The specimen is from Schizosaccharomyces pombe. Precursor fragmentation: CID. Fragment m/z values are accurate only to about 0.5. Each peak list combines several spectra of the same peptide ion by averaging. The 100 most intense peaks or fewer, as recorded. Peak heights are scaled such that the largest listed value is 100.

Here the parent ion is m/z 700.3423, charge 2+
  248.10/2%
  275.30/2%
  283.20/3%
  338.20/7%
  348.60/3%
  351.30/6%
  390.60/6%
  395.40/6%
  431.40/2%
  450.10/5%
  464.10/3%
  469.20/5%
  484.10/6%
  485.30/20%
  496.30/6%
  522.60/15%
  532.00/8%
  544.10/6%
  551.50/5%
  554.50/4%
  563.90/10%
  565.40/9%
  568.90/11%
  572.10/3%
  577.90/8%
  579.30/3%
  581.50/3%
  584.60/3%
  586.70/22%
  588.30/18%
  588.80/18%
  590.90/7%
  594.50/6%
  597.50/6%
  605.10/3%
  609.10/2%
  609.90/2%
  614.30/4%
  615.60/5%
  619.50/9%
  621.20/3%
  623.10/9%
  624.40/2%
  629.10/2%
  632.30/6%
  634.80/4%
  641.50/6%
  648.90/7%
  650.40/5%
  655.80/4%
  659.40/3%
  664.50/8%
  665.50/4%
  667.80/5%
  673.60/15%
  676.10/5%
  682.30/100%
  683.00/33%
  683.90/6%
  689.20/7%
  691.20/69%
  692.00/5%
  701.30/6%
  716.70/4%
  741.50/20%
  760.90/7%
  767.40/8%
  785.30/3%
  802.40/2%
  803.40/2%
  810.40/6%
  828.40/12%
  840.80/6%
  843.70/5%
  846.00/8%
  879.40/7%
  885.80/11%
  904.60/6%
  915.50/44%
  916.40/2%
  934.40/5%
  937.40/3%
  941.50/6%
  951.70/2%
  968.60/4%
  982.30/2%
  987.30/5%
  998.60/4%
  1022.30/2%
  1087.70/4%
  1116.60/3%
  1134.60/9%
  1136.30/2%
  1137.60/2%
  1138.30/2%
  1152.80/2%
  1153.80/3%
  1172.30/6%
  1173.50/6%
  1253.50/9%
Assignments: y2 248.10; b3 338.20; y3 395.40; b4 485.30; y4 496.30; y11²⁺ 588.30; y5 597.50; b6 659.40; prec-H2O²⁺ 691.20; y7 741.50; b8-H2O 785.30; y8-H2O 810.40; y8 828.40; b9 904.60; y9 915.50; y9 isotope 916.40; b11-H2O 1134.60; b12 1253.50
Candidate peptides:
1. Q[Gln->pyro-Glu]ILM[Oxidation]SSGSTTFTK - almost certain, 99%
Calculated monoisotopic mass: 1398.6701 Da; Share of listed intensity explained: 30%; Source protein: Pre-mRNA-splicing factor spp42 (spp42, O14187); Residues the ladder does not order: Q1-I2, G7-S8